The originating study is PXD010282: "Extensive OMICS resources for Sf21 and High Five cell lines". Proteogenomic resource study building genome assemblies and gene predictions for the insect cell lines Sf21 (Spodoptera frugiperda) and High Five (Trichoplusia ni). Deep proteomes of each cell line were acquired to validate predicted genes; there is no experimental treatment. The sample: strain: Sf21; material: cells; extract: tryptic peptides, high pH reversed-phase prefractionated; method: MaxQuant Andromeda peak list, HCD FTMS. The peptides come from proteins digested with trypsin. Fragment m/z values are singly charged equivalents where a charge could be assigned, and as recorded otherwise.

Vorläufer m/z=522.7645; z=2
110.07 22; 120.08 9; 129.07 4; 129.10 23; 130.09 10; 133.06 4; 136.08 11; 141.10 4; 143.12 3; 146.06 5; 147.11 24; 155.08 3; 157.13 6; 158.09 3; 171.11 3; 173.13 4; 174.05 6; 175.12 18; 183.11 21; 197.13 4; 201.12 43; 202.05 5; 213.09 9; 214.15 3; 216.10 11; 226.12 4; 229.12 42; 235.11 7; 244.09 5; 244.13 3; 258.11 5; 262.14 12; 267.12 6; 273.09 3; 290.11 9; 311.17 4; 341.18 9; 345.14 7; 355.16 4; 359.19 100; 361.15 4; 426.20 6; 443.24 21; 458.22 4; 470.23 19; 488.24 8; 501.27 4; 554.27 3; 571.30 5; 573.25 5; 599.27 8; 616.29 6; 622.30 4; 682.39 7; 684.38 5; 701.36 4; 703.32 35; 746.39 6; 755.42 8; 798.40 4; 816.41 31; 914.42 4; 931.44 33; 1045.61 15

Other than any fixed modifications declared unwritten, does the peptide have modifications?
No.

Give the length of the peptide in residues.
Number of residues: 9.

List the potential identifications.
  IDLSQEPDK - very high

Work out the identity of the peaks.
129.10 y1-H2O, 130.09 y1-NH3, 147.11 y1, 201.12 a2, 213.09 internal PD, 216.10 internal SQ, 229.12 b2, 244.13 y2-H2O, 258.11 internal QE, 262.14 y2, 341.18 y3-H2O, 345.14 internal SQE, 355.16 internal QEP, 359.19 y3, 458.22 internal LSQE, 470.23 y4-H2O, 488.24 y4, 599.27 y5-NH3, 616.29 y5, 703.32 y6, 798.40 y7-H2O, 816.41 y7, 914.42 y8-NH3, 931.44 y8

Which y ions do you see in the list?
y1, y2, y3, y4, y5, y6, y7 and y8.

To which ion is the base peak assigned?
The peak at m/z 359.19 is the ion y3, which here means the last 3 residues (PDK), charge 1+.